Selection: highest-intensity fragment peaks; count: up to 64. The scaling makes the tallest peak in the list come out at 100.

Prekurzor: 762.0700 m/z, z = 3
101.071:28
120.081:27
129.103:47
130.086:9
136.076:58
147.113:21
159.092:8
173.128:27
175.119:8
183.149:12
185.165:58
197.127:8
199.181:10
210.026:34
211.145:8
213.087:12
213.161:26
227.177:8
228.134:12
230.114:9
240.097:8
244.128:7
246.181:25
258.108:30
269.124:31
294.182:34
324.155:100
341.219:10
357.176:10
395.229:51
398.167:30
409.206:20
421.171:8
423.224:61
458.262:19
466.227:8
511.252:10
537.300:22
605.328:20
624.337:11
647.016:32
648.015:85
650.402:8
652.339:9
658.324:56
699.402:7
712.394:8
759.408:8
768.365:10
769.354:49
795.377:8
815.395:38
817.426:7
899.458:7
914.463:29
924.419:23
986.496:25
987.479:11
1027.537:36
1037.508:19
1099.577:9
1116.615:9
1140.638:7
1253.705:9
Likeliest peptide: IVQEYPGNELLLVYDKDFK isolated at M+1
Reliability: fairly confident
Other contenders: n/a
Modifications: none
Formula: C107H163N23O32
Monoisotopic mass: 2282.1835 Da
Matched intensity: 43%
Bonds covered: 12 of 18
Source protein: Dynein axonemal intermediate chain 3 (DNAI3, Q8IWG1)
Position in protein: 93-111
Organism: Homo sapiens
Order not fixed by the main ion series: I1-V2, E4-E9
Fragment ions: {"136.076": "imm Y", "185.165": "a2", "129.103": "y1-H2O", "815.395": "y6", "1027.537": "y8", "294.182": "y2", "269.124": "internal PGN", "398.167": "internal PGNE", "914.463": "y7", "101.071": "imm Q", "120.081": "imm F", "213.161": "b2", "986.496": "b17-H2O^2+", "537.300": "y4", "147.113": "y1", "409.206": "y3", "624.337": "internal PGNELL", "357.176": "internal VQE", "511.252": "internal PGNEL", "341.219": "b3", "130.086": "y1-NH3", "652.339": "y5", "1253.705": "y10", "421.171": "internal QEY", "1140.638": "y9", "817.426": "y14-NH3^2+"}

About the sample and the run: Sample source (organism): Homo sapiens. Experimental condition: material: ejaculated spermatozoa. Digestion of the proteins employed trypsin. Acquired with HCD fragmentation.